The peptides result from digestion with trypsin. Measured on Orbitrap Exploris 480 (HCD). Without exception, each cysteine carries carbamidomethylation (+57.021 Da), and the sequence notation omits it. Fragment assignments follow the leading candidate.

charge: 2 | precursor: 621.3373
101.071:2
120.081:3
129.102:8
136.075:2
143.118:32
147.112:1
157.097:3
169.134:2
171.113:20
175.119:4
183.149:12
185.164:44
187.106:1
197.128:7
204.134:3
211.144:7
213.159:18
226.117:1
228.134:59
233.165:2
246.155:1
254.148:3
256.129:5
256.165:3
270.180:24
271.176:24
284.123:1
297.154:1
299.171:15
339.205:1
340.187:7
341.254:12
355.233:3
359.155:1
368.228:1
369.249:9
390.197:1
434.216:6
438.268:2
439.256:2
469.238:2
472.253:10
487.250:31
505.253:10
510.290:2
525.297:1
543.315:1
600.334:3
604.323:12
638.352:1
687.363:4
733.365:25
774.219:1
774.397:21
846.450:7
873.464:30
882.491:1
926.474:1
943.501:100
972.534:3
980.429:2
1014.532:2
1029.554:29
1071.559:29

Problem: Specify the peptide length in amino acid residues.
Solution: A total of 13 residues.

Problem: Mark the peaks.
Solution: {"y1": 175.119, "y2": 246.155, "y4": 434.216, "y5": 505.253, "y6": 604.323, "y7": 733.365, "y8": 846.450, "y9": 943.501, "y9++": 472.253, "y10": 1014.532, "y11": 1071.559, "b2": 171.113, "b3": 228.134, "b4": 299.171, "b7": 638.352, "y9-NH3": 926.474, "a2": 143.118, "a4": 271.176, "int. VG-CO": 129.102, "int. VG": 157.097, "int. PI-CO": 183.149, "int. PI": 211.144, "int. GAP": 226.117, "int. PIE": 340.187, "int. PIEV": 439.256, "int. PIEVA": 510.290}

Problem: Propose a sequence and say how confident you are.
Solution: AVGAPIEVAGMAR, high, 99%
Likely interfering peptide: VIGVVSSLPGEGK (2+, m/z 621.36): y1 147.112, y2 204.134, b2 213.159, b3 270.180, b4 369.249, y4 390.197, y5 487.250, y6 600.334, y7 687.363, y8 774.397, y9 873.464, y10 972.534, y11 1029.554